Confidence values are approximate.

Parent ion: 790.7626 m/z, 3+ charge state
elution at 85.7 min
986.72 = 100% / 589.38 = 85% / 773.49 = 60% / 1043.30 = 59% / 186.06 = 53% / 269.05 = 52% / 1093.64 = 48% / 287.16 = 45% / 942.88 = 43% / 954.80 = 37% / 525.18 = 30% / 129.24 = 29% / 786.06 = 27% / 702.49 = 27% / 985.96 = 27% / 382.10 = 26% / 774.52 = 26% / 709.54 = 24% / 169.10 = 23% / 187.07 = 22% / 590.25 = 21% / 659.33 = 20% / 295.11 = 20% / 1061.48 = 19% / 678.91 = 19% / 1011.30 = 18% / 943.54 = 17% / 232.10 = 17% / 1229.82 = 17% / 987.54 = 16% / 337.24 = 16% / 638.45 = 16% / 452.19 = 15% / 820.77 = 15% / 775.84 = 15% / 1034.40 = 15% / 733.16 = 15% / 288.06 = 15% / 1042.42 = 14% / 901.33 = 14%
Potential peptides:
  GQTISEDLGIKLENVALPM(+15.99)LGR	99%
Modifications: oxidation on M19 | Molecular formula: C102H176N28O34S | Calculated mass: 2369.2624 Da | Matched intensity: 39% | Backbone bonds with an ion: 10 of 21 | Residues whose order the peaks leave open: G1-Q2, E6-D7, L8-I10, K11-V15, P18-L20, G21-R22
Peak assignments:
986.72 = 100% <?> / 589.38 = 85% <y5> / 773.49 = 60% <y7> / 1043.30 = 59% <?> / 186.06 = 53% <b2> / 269.05 = 52% <?> / 1093.64 = 48% <?> / 287.16 = 45% <b3> / 942.88 = 43% <y17^2> / 954.80 = 37% <?> / 525.18 = 30% <?> / 129.24 = 29% <?> / 786.06 = 27% <?> / 702.49 = 27% <y6> / 985.96 = 27% <y18^2> / 382.10 = 26% <?> / 774.52 = 26% <y7 13C> / 709.54 = 24% <?> / 169.10 = 23% <b2-17> / 187.07 = 22% <?> / 590.25 = 21% <y5 13C> / 659.33 = 20% <?> / 295.11 = 20% <?> / 1061.48 = 19% <?> / 678.91 = 19% <y12^2> / 1011.30 = 18% <?> / 943.54 = 17% <?> / 232.10 = 17% <y2> / 1229.82 = 17% <?> / 987.54 = 16% <?> / 337.24 = 16% <?> / 638.45 = 16% <?> / 452.19 = 15% <?> / 820.77 = 15% <y15^2> / 775.84 = 15% <?> / 1034.40 = 15% <?> / 733.16 = 15% <?> / 288.06 = 15% <?> / 1042.42 = 14% <?> / 901.33 = 14% <?>

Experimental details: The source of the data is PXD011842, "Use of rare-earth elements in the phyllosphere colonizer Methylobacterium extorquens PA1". organism=Methylorubrum extorquens PA1. Sample details: strain: PA1; material: bacterial cells. Protein cleavage by trypsin. The peptide ions were fragmented by HCD; the mass spectrometer was Orbitrap Fusion. Fragment m/z values are accurate only to about 0.5.